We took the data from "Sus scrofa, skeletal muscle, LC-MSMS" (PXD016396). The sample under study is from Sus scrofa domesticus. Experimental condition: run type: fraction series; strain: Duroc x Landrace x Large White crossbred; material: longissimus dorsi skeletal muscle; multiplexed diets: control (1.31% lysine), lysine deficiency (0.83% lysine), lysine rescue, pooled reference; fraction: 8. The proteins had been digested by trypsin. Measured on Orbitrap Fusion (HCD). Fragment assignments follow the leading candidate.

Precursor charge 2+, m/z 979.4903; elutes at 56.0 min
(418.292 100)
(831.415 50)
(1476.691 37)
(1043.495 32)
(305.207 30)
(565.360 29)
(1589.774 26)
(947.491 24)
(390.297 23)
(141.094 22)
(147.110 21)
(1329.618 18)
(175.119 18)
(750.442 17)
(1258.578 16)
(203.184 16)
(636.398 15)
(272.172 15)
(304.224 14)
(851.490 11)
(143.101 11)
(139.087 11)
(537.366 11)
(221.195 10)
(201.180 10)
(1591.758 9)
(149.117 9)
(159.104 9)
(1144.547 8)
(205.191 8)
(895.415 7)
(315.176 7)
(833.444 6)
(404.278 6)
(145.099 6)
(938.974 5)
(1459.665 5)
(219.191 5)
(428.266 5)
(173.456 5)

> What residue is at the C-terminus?
R, that is, arginine.

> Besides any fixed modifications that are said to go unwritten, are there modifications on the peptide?
Yes, report an iTRAQ 8-plex tag on the N-terminus, carbamidomethylation on C10 and oxidation on M14.

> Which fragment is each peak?
mz,ion
418.292,b1
831.415,y8-CH4SO
1476.691,y14-CH4SO
1043.495,y10-CH4SO
565.360,b2
947.491,prec-CH4SO 2+
390.297,a1
1329.618,y13-CH4SO
175.119,y1
750.442,b4
1258.578,y12-CH4SO
636.398,b3
851.490,b5
537.366,a2
895.415,y8
315.176,y3-CH4SO

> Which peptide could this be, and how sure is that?
[iTRAQ8plex]-IFANTPDSGC[Carbamidomethyl]VLGM[Oxidation]R (very high, 99%)